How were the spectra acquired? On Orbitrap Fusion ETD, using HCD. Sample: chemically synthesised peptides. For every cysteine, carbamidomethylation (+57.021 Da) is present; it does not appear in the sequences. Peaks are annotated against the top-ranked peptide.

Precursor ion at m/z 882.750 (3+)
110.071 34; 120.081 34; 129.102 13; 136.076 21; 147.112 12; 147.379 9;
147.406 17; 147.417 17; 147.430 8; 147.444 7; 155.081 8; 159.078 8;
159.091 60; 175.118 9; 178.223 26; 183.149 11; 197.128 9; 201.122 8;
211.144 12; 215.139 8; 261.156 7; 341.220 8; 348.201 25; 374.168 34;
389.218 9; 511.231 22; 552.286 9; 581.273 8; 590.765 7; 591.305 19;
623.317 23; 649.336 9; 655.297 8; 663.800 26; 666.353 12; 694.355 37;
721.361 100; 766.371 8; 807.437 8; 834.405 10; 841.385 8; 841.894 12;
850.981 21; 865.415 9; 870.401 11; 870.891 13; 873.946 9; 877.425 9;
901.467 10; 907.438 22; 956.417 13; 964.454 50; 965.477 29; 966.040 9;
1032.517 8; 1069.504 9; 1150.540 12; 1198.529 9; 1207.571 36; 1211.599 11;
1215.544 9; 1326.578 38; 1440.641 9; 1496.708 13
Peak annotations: [(110.07, "immonium H"), (155.08, "int GP"), (159.09, "immonium W"), (183.15, "int PL-CO"), (211.14, "int PL"), (348.20, "int PLH"), (374.17, "y4"), (511.23, "y5"), (590.77, "b11-H2O^2+"), (655.30, "b13-NH3^2+"), (663.80, "b13^2+"), (721.36, "y7"), (766.37, "b7-H2O"), (841.39, "b8"), (841.89, "b16^2+"), (870.40, "b17^2+"), (870.89, "b17^2+ isotope"), (907.44, "y8"), (956.42, "b9"), (964.45, "y9"), (1069.50, "b10"), (1150.54, "y10"), (1198.53, "b11"), (1207.57, "y11"), (1215.54, "y23^2+"), (1326.58, "b13"), (1496.71, "b15")]
Candidate: DTEGPRQGDLEAGLGWGWPLHPGSN
Match confidence: 99%
PTMs: none
Theoretical neutral mass: 2645.2259 Da
Cleavages seen: 13 of 24
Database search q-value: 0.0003